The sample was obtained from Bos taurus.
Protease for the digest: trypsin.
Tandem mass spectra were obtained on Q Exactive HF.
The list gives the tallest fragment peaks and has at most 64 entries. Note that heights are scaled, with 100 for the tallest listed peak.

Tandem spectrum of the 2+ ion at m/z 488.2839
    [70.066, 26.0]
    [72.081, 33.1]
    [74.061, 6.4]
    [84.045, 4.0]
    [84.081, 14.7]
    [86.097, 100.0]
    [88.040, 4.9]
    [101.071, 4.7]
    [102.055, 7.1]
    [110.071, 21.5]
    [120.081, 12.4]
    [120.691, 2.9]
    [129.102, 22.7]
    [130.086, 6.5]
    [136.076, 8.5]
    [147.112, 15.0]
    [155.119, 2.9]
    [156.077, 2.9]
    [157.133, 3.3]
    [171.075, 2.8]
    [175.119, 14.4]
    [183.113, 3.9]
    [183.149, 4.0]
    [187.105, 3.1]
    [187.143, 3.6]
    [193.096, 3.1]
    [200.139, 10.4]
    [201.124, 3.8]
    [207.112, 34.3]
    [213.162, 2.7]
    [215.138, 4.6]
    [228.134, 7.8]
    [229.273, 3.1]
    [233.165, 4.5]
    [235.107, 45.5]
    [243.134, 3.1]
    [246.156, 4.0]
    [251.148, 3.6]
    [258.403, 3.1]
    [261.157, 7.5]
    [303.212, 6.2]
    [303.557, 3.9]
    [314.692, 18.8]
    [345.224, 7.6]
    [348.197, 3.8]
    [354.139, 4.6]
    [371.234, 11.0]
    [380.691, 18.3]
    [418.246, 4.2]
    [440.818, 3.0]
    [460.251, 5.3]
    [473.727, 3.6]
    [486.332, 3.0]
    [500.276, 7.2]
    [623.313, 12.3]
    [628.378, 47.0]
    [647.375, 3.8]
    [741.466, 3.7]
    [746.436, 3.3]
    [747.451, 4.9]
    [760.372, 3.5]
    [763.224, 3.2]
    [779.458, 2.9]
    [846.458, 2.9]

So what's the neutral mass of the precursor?
974.553 Da, from (m/z − 1.00728) × 2.

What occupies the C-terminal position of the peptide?
Lysine (K).

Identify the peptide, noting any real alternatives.
SFLPLDRK
Probability correct: 98%

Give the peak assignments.
y1 147.11 | y2 303.21 | y3 418.25 | y5 628.38 | y5^2+ 314.69 | y6 741.47 | y6^2+ 371.23 | b2 235.11 | y1-H2O 129.10 | y1-NH3 130.09 | a2 207.11 | FL-CO internal 233.17 | FL internal 261.16 | imm P 70.07 | imm K-NH3 84.08 | imm L/I 86.10 | imm D 88.04 | imm F 120.08

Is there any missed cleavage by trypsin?
1 left uncut: after R7.

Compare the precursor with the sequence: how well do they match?
Theoretical m/z = 488.2847, thus error = -1.7 ppm.